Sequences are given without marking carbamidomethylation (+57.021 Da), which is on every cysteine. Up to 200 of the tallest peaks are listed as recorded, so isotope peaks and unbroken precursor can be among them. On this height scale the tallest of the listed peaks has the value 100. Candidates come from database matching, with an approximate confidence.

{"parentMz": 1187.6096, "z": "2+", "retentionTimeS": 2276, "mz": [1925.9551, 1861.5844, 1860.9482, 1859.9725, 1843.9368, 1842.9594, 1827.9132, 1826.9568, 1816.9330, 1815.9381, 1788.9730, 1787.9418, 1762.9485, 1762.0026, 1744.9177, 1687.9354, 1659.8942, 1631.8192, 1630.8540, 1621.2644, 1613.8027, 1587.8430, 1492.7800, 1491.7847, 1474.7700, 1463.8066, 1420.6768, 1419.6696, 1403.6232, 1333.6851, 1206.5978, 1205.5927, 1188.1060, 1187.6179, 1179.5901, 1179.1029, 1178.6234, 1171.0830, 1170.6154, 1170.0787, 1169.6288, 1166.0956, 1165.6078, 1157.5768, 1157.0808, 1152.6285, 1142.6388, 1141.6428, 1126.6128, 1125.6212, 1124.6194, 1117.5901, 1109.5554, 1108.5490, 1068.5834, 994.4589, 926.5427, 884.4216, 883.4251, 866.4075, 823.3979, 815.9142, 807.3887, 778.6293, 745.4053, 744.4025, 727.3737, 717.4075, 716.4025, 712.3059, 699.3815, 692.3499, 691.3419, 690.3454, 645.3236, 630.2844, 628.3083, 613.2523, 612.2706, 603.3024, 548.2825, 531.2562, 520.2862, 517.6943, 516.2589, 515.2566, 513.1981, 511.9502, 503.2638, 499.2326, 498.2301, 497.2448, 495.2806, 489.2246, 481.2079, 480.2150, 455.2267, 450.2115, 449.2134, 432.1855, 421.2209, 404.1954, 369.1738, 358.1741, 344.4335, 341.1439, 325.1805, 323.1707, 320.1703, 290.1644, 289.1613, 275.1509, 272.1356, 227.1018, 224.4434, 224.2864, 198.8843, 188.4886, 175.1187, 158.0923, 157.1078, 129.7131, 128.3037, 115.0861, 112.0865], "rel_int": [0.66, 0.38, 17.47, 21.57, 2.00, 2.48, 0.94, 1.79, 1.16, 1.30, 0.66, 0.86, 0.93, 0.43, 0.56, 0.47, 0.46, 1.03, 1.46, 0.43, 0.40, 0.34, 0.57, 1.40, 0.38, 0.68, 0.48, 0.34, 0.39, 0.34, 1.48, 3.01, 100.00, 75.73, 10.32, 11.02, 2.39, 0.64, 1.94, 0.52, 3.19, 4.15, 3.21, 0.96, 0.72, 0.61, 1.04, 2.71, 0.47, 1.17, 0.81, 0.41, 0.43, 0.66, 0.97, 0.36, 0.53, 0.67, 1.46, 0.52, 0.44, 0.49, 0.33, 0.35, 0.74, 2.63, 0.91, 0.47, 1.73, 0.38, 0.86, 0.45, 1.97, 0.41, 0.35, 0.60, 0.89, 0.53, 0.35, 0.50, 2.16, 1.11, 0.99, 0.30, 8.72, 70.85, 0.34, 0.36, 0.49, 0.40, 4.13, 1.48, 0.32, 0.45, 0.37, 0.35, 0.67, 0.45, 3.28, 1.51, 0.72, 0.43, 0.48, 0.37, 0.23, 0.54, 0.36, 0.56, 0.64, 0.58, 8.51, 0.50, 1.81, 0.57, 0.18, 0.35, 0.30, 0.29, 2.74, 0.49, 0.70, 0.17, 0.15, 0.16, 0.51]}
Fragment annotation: 112.0865 -> R-NH3 immonium; 157.1078 -> y_1-H2O; 158.0923 -> y_1-NH3; 175.1187 -> y_1; 227.1018 -> internal PE; 272.1356 -> y_2-NH3; 289.1613 -> y_2; 290.1644 -> y_2 M+1; 320.1703 -> b_2; 323.1707 -> internal PPQ; 341.1439 -> internal PEN; 369.1738 -> internal PVGD; 421.2209 -> a_3; 432.1855 -> b_3-NH3; 449.2134 -> b_3; 497.2448 -> y_4-H2O; 498.2301 -> y_4-NH3; 499.2326 -> y_4-NH3 M+1; 515.2566 -> y_4; 516.2589 -> y_4 M+1; 520.2862 -> a_4; 531.2562 -> b_4-NH3; 548.2825 -> b_4; 603.3024 -> y_11 2+; 612.2706 -> y_5-H2O; 613.2523 -> y_5-NH3; 628.3083 -> b_5-NH3; 630.2844 -> y_5; 727.3737 -> b_6-NH3; 744.4025 -> b_6; 745.4053 -> b_6 M+1; 815.9142 -> y_15 2+; 866.4075 -> y_8-NH3; 883.4251 -> y_8; 884.4216 -> y_8 M+1; 994.4589 -> y_9-NH3; 1068.5834 -> b_9; 1141.6428 -> a_10; 1142.6388 -> a_10 M+1; 1169.6288 -> b_10; 1179.1029 -> p-NH3 2+; 1205.5927 -> y_11; 1206.5978 -> y_11 M+1; 1420.6768 -> y_13; 1463.8066 -> a_13; 1474.7700 -> b_13-NH3; 1491.7847 -> b_13; 1492.7800 -> b_13 M+1; 1613.8027 -> y_15-NH3; 1859.9725 -> b_17
Candidates, best first:
  RYEVPVPLNTPPQPVGDPENR	fairly high, 90%
Modified residues: none
Chemical formula: C105H164N30O33
Calculated mass: 2373.2077 Da
Explained intensity: 40%
Bonds covered: 12 of 20
Observed mass: 2373.205 Da

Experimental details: Conditions of this sample: run type: standard. The experiment used HCD for fragmentation. Origin: chemical peptide synthesis.